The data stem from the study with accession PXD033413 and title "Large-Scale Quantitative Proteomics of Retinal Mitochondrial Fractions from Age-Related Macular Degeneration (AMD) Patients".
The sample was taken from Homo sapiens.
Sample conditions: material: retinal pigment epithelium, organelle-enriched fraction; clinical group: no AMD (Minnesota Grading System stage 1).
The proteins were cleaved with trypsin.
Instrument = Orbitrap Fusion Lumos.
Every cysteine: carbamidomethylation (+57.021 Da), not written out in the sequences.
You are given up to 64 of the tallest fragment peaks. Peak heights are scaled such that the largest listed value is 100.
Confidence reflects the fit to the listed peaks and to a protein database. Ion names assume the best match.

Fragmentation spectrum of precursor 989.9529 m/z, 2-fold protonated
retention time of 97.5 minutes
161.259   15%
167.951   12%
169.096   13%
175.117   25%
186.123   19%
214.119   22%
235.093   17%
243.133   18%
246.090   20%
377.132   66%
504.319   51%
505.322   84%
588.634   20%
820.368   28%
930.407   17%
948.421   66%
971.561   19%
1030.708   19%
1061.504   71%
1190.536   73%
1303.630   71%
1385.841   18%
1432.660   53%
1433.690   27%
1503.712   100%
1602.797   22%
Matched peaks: 175.117 (y1); 820.368 (y6); 948.421 (y7); 1061.504 (y8); 1190.536 (y9); 1303.630 (y10); 1432.660 (y11); 1503.712 (y12); 1602.797 (y13); 377.132 (b3); 930.407 (y7-18); 235.093 (a2); 186.123 (internal NV-28); 214.119 (internal NV); 243.133 (internal EL); 246.090 (internal MN)
Candidate: MMNVAELELQNCELER
Conf.: very high, 98%
Other possibilities: -
Mods: only the fixed ones; Elemental formula: C80H135N23O29S3; Calculated monoisotopic mass: 1977.8958 Da; Precursor mass error: -2.3 ppm; Explained intensity: 71%; Bonds covered: 9 of 15; From protein: Volume-regulated anion channel subunit LRRC8D (LRRC8D, Q7L1W4); Location: 634-649